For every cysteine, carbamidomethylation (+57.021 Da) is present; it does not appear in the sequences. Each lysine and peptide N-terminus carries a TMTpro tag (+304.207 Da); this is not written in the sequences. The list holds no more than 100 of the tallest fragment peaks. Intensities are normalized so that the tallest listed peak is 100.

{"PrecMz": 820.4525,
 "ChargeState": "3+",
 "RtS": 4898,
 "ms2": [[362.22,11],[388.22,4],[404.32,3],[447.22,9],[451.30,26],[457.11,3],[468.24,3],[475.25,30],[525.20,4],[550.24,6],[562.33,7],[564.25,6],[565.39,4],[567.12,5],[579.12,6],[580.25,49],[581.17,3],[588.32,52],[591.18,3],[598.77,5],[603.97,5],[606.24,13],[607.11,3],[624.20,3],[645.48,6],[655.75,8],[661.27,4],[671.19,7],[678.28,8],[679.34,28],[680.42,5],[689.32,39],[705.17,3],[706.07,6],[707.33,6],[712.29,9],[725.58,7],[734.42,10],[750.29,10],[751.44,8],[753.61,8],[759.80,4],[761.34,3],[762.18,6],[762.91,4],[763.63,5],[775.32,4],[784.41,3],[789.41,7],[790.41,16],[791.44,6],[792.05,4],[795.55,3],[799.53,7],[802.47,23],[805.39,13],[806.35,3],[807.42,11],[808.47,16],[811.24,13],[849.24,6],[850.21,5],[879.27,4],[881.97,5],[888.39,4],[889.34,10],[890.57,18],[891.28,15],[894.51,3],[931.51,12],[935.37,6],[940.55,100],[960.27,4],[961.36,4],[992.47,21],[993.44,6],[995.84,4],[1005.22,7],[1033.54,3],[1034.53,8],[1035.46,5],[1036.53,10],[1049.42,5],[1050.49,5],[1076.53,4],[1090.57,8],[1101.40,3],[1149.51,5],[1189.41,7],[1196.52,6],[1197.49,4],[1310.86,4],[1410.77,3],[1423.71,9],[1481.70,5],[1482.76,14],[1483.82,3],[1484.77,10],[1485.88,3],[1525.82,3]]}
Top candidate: N(deam)FGPTGIGFGGLTQQVEK
Estimated probability: 0.95
Other candidates: n/a
Mods: deamidation on N1 | Calculated mass: 2458.3353 Da | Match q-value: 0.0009 | Protein: Cysteine and glycine-rich protein 3 (CSRP3, P50461) | Location: 175-192 | Protein's organism: Homo sapiens | Order not shown by the fragments: N1-G3, P4-I7
Fragment annotation: b16++ at 940.55, y2+ at 580.25, y3+ at 679.34, y1+ at 451.30, b7+ at 992.47, y4-NH3+ at 790.41, b15++ at 891.28, b5-NH3+ at 805.39, b3-H2O+ at 606.24, b16-H2O++ at 931.51, y4+ at 807.42, y6+ at 1036.53, y11++ at 734.42, b12+ at 1423.71, b12++ at 712.29, b11++ at 655.75, y4-H2O+ at 789.41, y2-H2O+ at 562.33, b7+ isotope at 993.44, y4-NH3+ isotope at 791.44, b2-NH3+ at 550.24, b9+ at 1196.52, b8+ at 1049.42, y3+ isotope at 680.42, b9++ at 598.77, b13++ at 762.91, b9+ isotope at 1197.49, y2+ isotope at 581.17, y10+ at 1410.77, b5-NH3+ isotope at 806.35, b3-H2O+ isotope at 607.11, y5++ at 468.24, b3+ at 624.20

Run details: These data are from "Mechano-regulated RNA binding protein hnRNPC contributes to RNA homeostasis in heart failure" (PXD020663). Species: Homo sapiens. The study asks how extracellular matrix remodelling in heart failure changes the RNA-binding protein hnRNPC, its localisation to the sarcomeric Z-disk, and alternative splicing. The proteomics part uses hnRNPC immunoprecipitation and TMT-labelled quantitative proteomics. The proteins underwent trypsin digestion. Acquired on Orbitrap Fusion Lumos with CID. Expect fragment mass errors of up to 0.5 m/z.